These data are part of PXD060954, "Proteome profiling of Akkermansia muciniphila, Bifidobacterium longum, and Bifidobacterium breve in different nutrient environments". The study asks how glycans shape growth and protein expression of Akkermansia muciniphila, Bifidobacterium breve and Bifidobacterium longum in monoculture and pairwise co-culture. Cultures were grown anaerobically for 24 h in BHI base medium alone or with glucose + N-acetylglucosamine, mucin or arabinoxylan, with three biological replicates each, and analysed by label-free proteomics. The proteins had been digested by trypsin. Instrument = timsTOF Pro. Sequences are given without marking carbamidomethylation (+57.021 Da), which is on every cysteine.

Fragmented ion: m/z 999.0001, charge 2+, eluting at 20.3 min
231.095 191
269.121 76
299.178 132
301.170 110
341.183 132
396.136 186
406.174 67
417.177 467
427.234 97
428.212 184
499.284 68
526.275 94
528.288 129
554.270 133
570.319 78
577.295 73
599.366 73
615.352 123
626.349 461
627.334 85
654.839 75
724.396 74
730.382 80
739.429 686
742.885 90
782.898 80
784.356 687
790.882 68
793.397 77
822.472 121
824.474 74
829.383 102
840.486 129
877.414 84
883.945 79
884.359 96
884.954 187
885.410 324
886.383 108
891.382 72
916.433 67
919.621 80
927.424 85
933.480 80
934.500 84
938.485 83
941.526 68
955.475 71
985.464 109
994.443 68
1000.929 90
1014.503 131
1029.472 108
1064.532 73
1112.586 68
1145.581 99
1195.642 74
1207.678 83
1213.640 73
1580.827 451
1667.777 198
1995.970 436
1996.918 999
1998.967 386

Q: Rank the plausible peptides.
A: IGQEVVITQGSTPGNVWPD
Probability correct: 0.99
Also possible: -

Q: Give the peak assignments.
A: 231.095 = y2 +PD | 417.177 = y3 +W | 784.356 = y7 | 885.410 = y8 +T | 1029.472 = y10 +GS | 428.212 = b4 | 626.349 = b6 +VV | 739.429 = b7 +I | 840.486 = b8 +T | 1112.586 = b11 +QGS | 1213.640 = b12 +T | 1580.827 = b16 | 822.472 = b8-H2O | 1195.642 = b12-H2O | 554.270 = internal PGNVW